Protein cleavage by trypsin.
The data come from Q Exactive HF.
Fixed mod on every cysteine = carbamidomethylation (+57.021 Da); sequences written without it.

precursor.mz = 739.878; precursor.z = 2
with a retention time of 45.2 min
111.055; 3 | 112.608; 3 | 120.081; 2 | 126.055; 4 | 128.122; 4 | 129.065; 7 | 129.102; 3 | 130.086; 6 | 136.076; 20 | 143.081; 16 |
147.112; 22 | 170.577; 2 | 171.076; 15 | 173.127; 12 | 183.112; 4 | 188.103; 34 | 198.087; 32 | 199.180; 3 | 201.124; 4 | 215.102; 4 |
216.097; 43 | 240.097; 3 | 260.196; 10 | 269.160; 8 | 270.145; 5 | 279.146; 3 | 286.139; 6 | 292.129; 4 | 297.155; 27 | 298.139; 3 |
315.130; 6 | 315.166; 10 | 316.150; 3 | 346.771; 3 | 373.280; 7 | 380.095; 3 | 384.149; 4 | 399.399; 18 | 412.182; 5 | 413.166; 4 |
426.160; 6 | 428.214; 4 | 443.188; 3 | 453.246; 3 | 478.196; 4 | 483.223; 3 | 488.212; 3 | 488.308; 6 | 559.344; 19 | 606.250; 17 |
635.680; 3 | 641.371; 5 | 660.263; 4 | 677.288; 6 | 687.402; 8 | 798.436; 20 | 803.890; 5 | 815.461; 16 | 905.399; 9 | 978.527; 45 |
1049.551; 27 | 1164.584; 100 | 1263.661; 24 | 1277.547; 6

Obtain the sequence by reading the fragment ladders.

Converting the precursor at m/z 739.878 (2+) to neutral mass gives 1477.741 Da.

The y ions, taken from the C-terminus, build up from water plus a proton (19.018):
y1 147.112: +128.094 = K
y2 260.196: +113.084 = L/I
y3 373.280: +113.084 = L/I
y4 488.308: +115.028 = D
y5 559.344: +71.036 = A
y6 687.402: +128.058 = Q
y7 815.461: +128.059 = Q
y8 978.527: +163.066 = Y
y10 1164.584: +186.057 = possibly A + D, or E + G (order not shown)
y11 1263.661: +99.077 = V
How far from the last y ion to MH+? 215.09 = possibly N + T, or Q + S (order not shown)

Starting from a proton (1.007), the b series reads from the N-terminus:
b2 216.097: +215.090 = possibly N + T, or Q + S (order not shown)
b3 315.166: +99.069 = V

Partial sequence: [215.090 Da]V[186.057 Da]YQQADLLK. Mass does not tell L from I, so L stands for either.

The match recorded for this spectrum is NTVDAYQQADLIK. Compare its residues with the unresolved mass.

NT accounts for the 215.090 gap (calc. 215.091).
DA accounts for the 186.057 gap (calc. 186.064).
Total: 1477.741 Da calculated, 1477.741 Da from the precursor.

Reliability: 99%
Explained peaks: 129.102 = y(1)-18; 130.086 = y(1)-17; 136.076 = Imm-Y; 147.112 = y(1); 173.127 = internal TV-28; 183.112 = internal TV-18; 188.103 = a(2); 198.087 = b(2)-18; 201.124 = internal TV; 215.102 = internal VD; 216.097 = b(2); 260.196 = y(2); 286.139 = internal VDA; 292.129 = internal YQ; 297.155 = b(3)-18; 298.139 = b(3)-17; 315.130 = internal QAD; 315.166 = b(3); 316.150 = internal TVD; 373.280 = y(3); 412.182 = b(4)-18; 413.166 = b(4)-17; 428.214 = internal QADL; 443.188 = internal QQAD; 483.223 = b(5)-18; 488.308 = y(4); 559.344 = y(5); 687.402 = y(6); 798.436 = y(7)-17; 815.461 = y(7); 978.527 = y(8); 1164.584 = y(10); 1263.661 = y(11)